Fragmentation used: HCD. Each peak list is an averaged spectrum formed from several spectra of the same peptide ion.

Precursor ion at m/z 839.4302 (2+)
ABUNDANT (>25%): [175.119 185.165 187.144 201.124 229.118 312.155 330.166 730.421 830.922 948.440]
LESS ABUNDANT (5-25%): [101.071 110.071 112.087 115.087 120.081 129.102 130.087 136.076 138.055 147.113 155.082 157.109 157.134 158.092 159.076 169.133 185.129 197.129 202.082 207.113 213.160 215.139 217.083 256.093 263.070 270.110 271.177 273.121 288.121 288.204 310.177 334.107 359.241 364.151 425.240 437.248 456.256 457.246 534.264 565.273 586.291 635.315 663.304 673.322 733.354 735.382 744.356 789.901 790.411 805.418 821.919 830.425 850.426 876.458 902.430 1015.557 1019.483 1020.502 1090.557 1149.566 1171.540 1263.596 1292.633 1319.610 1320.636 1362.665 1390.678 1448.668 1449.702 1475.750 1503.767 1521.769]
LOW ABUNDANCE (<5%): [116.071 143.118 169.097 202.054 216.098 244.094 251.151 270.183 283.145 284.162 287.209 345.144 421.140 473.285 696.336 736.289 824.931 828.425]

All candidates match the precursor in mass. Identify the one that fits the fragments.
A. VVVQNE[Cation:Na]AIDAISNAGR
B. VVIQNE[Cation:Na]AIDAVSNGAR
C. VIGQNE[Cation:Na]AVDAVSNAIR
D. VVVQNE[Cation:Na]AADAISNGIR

C - VIGQNE[Cation:Na]AVDAVSNAIR. b and y ions matched: 3 for A, 3 for B, 16 for C and 8 for D.

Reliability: high
Interpreted peaks: 101.071 = imm. Q | 112.087 = imm. R-NH3 | 157.109 = y1-H2O | 158.092 = y1-NH3 | 175.119 = y1 | 185.165 = a2 | 213.160 = b2 | 270.183 = b3 | 271.177 = y2-NH3 | 273.121 = internal-SNA | 288.204 = y2 | 359.241 = y3 | 456.256 = y4-NH3 | 473.285 = y4 | 635.315 = a6 | 663.304 = b6 | 696.336 = y13-NH3++ | 730.421 = y7 | 733.354 = y14++ | 789.901 = y15++ | 790.411 = y15++ 13C | 828.425 = y8-NH3 | 830.425 = precursor-H2O++ | 830.922 = precursor-NH3++ | 948.440 = b9 | 1015.557 = y10 | 1019.483 = b10 | 1020.502 = b10 13C | 1149.566 = y11-NH3 | 1263.596 = y12-NH3 | 1319.610 = b13 | 1320.636 = b13 13C | 1362.665 = a14 | 1390.678 = b14 | 1448.668 = y14-NH3 | 1475.750 = a15 | 1503.767 = b15